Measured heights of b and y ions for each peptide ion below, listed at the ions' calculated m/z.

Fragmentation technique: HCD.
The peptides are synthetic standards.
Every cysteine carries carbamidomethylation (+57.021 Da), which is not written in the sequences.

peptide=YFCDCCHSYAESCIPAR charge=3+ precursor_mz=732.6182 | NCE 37
175.119	42	y1
246.156	6	y2
311.139	17	b2
343.209	100	y3
456.293	20	y4
471.170	4	b3
616.324	22	y5
645.798	7	y11 2+
703.356	71	y6
805.829	5	y13 2+
832.398	43	y7
863.343	8	y14 2+
903.435	61	y8
943.358	14	y15 2+
1016.892	5	y16 2+
1066.499	55	y9
1153.531	90	y10
1290.590	26	y11
1450.620	8	y12

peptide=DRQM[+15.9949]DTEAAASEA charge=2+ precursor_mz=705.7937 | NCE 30
219.098	17	y2
306.130	32	y3
377.167	9	y4
382.156	4	b6 2+
446.677	26	b7 2+
448.204	3	y5
482.195	100	b8 2+
517.714	93	b9 2+
547.229	6	b4
553.233	19	b10 2+
596.749	9	b11 2+
662.256	8	b5
763.304	8	b6
892.346	31	b7
963.384	69	b8
1034.421	66	b9
1105.458	60	b10
1192.490	28	b11

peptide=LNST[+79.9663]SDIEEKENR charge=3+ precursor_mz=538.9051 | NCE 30
175.119	15	y1
228.134	70	b2
273.653	7	y4 2+
289.162	36	y2
315.166	17	b3
338.175	18	y5 2+
402.696	9	y6 2+
418.204	33	y3
459.238	38	y7 2+
516.751	21	y8 2+
546.299	34	y4
560.267	100	y9 2+
650.774	13	y10 2+
675.342	45	y5
694.290	72	y11 2+
698.239	5	b6
751.312	77	y12 2+
804.385	53	y6
917.469	19	y7
1032.496	15	y8
1119.528	18	y9

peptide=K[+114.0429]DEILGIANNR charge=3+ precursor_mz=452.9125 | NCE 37
175.119	13	y1
289.162	7	y2
294.167	1	y5 2+
358.172	17	b2
403.205	28	y3
474.242	100	y4
487.215	31	b3
587.326	15	y5
600.299	27	b4
644.347	79	y6
713.383	3	b5
757.432	13	y7
770.404	12	b6

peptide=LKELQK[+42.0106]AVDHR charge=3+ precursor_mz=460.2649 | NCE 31
156.593	4	y2 2+
175.119	16	y1
242.186	7	b2
263.640	5	y4 2+
312.178	100	y2
371.229	8	b3
384.212	6	y6 2+
391.742	3	b6 2+
427.205	27	y3
448.241	2	y7 2+
484.313	2	b4
504.783	7	y8 2+
526.273	29	y4
569.304	17	y9 2+
597.310	38	y5
612.372	7	b5
633.352	19	y10 2+
767.416	23	y6
782.477	6	b6
895.474	7	y7
1008.559	3	y8

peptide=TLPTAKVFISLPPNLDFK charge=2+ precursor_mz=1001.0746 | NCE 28
147.113	9	y1
215.139	5	b2
294.181	18	y2
409.208	5	y3
484.277	4	b5
711.440	20	b7
830.441	100	y7
858.508	9	b8
894.009	60	y16 2+
943.525	13	y8
971.592	11	b9
1030.557	27	y9
1058.625	7	b10
1143.641	15	y10
1171.708	14	b11
1290.709	41	y11
1389.778	21	y12
1517.873	8	y13

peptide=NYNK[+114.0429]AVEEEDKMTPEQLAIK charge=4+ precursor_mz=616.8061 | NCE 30
147.113	43	y1
260.197	19	y2
278.114	35	b2
331.234	21	y3
353.169	6	b5 2+
392.156	8	b3
399.740	44	y7 2+
402.704	6	b6 2+
444.318	20	y4
450.263	7	y8 2+
468.246	5	y12 3+
572.377	21	y5
579.831	15	y10 2+
610.977	30	y16 3+
634.294	10	b4
637.345	15	y11 2+
691.689	10	y17 3+
701.419	9	y6
701.866	19	y12 2+
705.331	40	b5
729.704	21	y18 3+
766.387	61	y13 2+
784.058	13	y19 3+
798.472	100	y7
804.400	86	b6
830.909	92	y14 2+
880.443	41	y15 2+
899.520	31	y8
915.961	29	y16 2+
1030.560	25	y9

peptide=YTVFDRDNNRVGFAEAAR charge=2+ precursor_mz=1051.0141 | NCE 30
175.119	7	y1
246.156	2	y2
317.193	14	y3
517.273	1	y5
602.813	3	y11 2+
626.282	1	b5
660.326	14	y12 2+
664.341	2	y6
721.363	5	y7
738.377	100	y13 2+
782.383	10	b6
795.890	2	y14 2+
820.431	8	y8
869.424	1	y15 2+
892.921	8	b15 2+
897.410	29	b7
918.959	1	y16 2+
928.440	2	b16 2+
963.958	63	b17 2+
969.482	1	y17 2+
976.532	7	y9
1090.575	4	y10
1125.496	7	b9
1204.618	20	y11
1281.597	2	b10
1319.645	6	y12
1784.835	2	b15

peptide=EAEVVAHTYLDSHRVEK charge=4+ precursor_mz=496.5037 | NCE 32
147.113	26	y1
201.087	20	b2
276.155	5	y2
334.696	6	y5 2+
375.224	3	y3
378.212	100	y6 2+
435.725	9	y7 2+
462.237	75	y11 3+
485.916	73	y12 3+
492.267	17	y8 2+
518.939	92	y13 3+
531.325	13	y4
551.962	37	y14 3+
573.799	24	y9 2+
594.976	6	y15 3+
624.323	86	y10 2+
668.384	11	y5
692.852	57	y11 2+
728.371	67	y12 2+
755.416	21	y6
777.905	26	y13 2+
827.439	2	y14 2+
870.443	20	y7
983.527	10	y8
1146.590	8	y9
1247.638	7	y10

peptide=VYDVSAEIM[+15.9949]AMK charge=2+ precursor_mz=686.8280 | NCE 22
147.113	7	y1
263.139	38	b2
278.153	2	y2
349.190	7	y3
378.166	70	b3
477.234	23	b4
496.226	9	y4
498.249	2	y9 2+
555.762	2	y10 2+
564.266	10	b5
609.310	8	y5
635.304	3	b6
637.294	13	y11 2+
738.352	18	y6
764.346	7	b7
809.390	32	y7
877.430	3	b8
896.422	100	y8
995.490	29	y9
1024.466	2	b9
1095.503	3	b10
1110.517	90	y10
1226.543	3	b11
1273.580	6	y11